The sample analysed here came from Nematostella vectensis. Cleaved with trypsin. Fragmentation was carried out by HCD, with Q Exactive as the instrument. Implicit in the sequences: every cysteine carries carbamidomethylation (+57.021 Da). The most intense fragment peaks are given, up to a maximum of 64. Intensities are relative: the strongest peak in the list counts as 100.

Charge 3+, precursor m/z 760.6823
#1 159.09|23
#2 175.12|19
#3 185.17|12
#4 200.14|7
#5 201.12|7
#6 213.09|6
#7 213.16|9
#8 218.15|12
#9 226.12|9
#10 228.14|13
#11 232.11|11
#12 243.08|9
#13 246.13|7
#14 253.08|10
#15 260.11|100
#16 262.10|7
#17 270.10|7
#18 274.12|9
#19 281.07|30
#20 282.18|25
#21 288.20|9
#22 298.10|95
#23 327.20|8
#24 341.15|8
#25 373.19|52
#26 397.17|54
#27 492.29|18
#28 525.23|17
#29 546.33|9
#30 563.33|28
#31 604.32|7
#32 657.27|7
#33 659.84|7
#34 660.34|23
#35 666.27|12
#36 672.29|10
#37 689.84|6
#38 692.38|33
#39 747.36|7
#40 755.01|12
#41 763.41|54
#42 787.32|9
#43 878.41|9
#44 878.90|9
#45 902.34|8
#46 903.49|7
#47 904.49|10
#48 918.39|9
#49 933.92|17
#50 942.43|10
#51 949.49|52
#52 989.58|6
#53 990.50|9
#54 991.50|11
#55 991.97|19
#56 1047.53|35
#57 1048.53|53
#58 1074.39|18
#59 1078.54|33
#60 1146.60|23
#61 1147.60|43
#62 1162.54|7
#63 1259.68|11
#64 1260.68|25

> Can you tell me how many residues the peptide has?
Its length is 19 residues.

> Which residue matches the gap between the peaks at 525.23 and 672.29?
The match is phenylalanine (F): gap 147.06, residue mass 147.07.

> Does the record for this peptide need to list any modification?
No modification to report.

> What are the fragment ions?
175.12 y1 +R; 288.20 y2 +I; 492.29 y4 +GF; 563.33 y5 +A; 692.38 y6 +E; 763.41 y7 +A; 949.49 y8 +W; 1078.54 y9 +E; 689.84 y12²⁺ +GDK; 747.36 y13²⁺ +D; 878.41 y15²⁺ +FD; 942.43 y16²⁺ +Q; 991.97 y17²⁺ +V; 298.10 b2 +CH; 397.17 b3 +V; 525.23 b4 +Q; 672.29 b5 +F; 787.32 b6 +D; 1074.39 b9 +DGD; 666.27 b11²⁺ +KE; 933.92 y16-NH3²⁺; 657.27 b11-H2O²⁺; 270.10 a2; 200.14 int(VQ-CO); 228.14 int(VQ); 159.09 imm(W)

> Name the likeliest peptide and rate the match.
CHVQFDDGDKEWAEAGFIR - 99%

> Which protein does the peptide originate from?
Tudor domain-containing protein (NEMVEDRAFT_v1g247841, A7SWQ8), residues 142 to 160.

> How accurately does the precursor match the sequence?
The expected m/z is 760.6761, making the error +8.1 ppm.

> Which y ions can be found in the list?
y1, y2, y4, y5, y6, y7, y8, y9, y12, y13, y15, y16 and y17.